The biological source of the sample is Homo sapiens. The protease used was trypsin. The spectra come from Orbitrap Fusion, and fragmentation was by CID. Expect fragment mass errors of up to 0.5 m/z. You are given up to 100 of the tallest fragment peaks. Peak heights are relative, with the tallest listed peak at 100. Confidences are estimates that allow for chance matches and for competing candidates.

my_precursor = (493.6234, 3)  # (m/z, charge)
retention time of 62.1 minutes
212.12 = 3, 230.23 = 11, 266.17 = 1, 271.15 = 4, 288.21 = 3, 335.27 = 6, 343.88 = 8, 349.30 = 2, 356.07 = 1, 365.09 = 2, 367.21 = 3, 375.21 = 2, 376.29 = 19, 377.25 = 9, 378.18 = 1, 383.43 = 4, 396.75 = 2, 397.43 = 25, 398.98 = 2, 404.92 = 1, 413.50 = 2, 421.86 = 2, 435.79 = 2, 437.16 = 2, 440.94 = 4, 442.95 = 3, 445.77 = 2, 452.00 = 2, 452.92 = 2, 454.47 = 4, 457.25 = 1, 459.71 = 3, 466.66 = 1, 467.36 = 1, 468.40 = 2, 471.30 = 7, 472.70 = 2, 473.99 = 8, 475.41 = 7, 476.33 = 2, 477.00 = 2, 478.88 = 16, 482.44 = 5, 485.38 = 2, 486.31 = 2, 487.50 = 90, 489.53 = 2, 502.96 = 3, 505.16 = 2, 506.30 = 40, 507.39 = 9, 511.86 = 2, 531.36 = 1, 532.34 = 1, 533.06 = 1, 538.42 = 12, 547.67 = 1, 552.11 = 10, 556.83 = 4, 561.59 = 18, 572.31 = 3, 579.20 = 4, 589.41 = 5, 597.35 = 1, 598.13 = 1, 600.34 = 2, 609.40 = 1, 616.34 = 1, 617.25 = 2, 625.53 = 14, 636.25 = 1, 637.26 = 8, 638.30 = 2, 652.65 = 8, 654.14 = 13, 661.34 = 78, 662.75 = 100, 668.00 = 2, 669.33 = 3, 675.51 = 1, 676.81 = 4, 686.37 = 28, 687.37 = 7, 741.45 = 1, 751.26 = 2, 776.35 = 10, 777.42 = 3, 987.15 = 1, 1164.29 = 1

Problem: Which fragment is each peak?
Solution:
| m/z | ion |
|---|---|
| 376.29 | y1+ |
| 475.41 | y2+ |
| 589.41 | y3+ |
| 686.37 | y4+ |
| 343.88 | y4++ |
| 421.86 | y5++ |
| 487.50 | y6++ |
| 506.30 | b2+ |
| 637.26 | b3+ |
| 397.43 | b4++ |
| 445.77 | b5++ |
| 502.96 | b6++ |
| 349.30 | a1+ |
| 552.11 | y7++ or b7++ |
| 476.33 | y2+ isotope |
| 507.39 | b2+ isotope |
| 638.30 | b3+ isotope |
| 687.37 | y4+ isotope |

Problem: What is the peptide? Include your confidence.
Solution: (+229.16)-FEMRPNVK(+229.16), 0.99

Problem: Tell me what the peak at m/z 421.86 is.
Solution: Ion: y5++. m/z: 421.86. Corresponds to the last 5 residues (RPNVK), charge 2+.

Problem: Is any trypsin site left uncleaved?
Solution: No, none.